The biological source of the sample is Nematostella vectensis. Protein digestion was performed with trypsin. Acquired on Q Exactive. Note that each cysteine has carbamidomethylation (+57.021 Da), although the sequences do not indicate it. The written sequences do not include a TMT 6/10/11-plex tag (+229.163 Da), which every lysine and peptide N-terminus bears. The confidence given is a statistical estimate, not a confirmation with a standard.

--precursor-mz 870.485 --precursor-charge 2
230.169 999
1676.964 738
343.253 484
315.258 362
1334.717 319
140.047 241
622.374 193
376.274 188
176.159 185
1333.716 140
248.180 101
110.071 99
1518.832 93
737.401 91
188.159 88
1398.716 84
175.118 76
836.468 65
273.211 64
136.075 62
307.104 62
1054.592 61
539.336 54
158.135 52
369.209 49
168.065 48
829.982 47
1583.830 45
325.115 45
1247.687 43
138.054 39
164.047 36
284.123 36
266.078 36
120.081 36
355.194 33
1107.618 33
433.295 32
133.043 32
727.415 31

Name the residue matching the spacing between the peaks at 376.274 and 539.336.
A gap of 163.062 fits tyrosine (Y), residue mass 163.063.

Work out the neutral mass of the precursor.
(m/z − 1.00728) × 2 = 1738.955 Da.

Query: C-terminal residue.
K (lysine).

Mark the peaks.
376.274 = y1 +K; 539.336 = y2 +Y; 343.253 = b1 +L; 727.415 = b5; 1054.592 = b8 +IVD; 622.374 = y3-CH4SO; 737.401 = y4-CH4SO; 836.468 = y5-CH4SO; 1107.618 = y8-CH4SO; 1333.716 = y10-CH4SO; 315.258 = a1; 284.123 = internal PEG; 136.075 = immonium Y; 230.169 = whole tag

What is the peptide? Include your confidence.
LPEGTIVDM[+15.9949]YK
Estimated confidence: confident, 99%

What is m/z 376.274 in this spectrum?
The identity of the m/z 376.274 peak is y1: the last residue (K), charge 1+.

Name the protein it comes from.
2-oxoisovalerate dehydrogenase subunit alpha (NEMVEDRAFT_v1g183894, A7RZV6), residues 95 to 105.

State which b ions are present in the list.
b1, b5 and b8.